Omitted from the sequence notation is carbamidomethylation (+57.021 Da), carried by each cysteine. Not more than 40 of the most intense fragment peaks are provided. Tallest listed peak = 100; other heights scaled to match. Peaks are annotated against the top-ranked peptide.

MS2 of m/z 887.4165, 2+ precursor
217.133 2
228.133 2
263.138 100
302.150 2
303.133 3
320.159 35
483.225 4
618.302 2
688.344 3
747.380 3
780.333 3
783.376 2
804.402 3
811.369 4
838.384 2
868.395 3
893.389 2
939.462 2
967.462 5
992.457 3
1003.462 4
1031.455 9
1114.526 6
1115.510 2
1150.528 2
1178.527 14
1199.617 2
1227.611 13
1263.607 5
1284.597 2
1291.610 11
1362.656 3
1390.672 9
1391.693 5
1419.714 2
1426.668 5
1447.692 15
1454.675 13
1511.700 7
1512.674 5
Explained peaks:
- y2, 263.138
- y3, 320.159
- b14-CH4SO, 1447.692
- b11, 1178.527
- b13, 1454.675
- b12-CH4SO, 1227.611
- b12, 1291.610
- b13-CH4SO, 1390.672
- b10, 1031.455
- b14, 1511.700
- b11-CH4SO, 1114.526
- b10-CH4SO, 967.462
- b8, 811.369
- a10, 1003.462
- y4, 483.225
- b9, 868.395
- b8-CH4SO, 747.380
- b9-CH4SO, 804.402
- a8, 783.376
- y3-H2O, 302.150
- a11, 1150.528
Sequence: GLEVGM[+15.9949]AHGYFLYGPF
Chance of being right: 75%
Runners-up: GLEVGMAH[+15.9949]GYFLYGPF (15%)
The site of the modification is ambiguous.

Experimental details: Organisms in this study: Synechococcus sp. and Picosynechococcus sp. PCC 7002. APEX2 proximity labelling was used to map the thylakoid lumen proteome of the cyanobacterium Synechococcus sp. PCC 7002. Biotinylated proteins from cells expressing lumen-targeted PsbU-APEX2 were compared with those from cells expressing cytoplasmic GFP-APEX2 (two independent samples each) by label-free proteomics. Sample details: strain: PCC 7002; material: cells; medium: A+ medium, 37 °C, continuous light; treatment: biotin-phenol 2.5 mM 30 min then H2O2 10 mM 1 min (APEX2 labelling); extract: streptavidin enrichment of biotinylated proteins, on-bead trypsin digest. Digestion: trypsin. The experiment used Q Exactive HF-X as its mass spectrometer. Where isotope peaks gave a fragment's charge, it was converted to its singly charged m/z.